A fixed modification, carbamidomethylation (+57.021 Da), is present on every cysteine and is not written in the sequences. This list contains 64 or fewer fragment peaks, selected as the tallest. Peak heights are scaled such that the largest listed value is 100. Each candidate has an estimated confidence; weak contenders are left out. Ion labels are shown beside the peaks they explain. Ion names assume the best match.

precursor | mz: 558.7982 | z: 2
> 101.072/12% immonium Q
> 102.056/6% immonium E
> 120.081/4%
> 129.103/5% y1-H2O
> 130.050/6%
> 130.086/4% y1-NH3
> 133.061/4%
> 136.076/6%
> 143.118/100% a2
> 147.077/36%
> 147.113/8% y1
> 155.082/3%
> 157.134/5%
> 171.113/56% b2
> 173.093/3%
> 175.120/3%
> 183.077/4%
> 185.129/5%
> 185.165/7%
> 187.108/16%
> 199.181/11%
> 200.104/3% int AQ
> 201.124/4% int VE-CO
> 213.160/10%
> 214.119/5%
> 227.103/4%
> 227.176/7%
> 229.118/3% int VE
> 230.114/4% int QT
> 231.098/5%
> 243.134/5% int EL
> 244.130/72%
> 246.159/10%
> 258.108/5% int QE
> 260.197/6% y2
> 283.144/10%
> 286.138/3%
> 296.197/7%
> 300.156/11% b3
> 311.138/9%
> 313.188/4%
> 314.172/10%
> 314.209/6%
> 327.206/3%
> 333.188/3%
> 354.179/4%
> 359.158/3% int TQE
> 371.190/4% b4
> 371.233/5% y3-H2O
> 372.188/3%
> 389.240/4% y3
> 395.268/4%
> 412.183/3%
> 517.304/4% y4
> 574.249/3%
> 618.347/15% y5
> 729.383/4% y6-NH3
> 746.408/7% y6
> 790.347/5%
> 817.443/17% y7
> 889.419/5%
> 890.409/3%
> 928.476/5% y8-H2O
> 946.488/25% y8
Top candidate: AVEAQTQELK (99%)
Modifications: none | Formula: C47H81N13O18 | Theoretical neutral mass: 1115.5823 Da | Share of listed intensity explained: 51% | Stretches of unproven order: A1-V2

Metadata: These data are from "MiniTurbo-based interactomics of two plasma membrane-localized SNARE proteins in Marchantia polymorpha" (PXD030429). Material from Marchantia polymorpha was analysed. Cleavage enzyme: trypsin. Data were collected with HCD fragmentation on Q Exactive.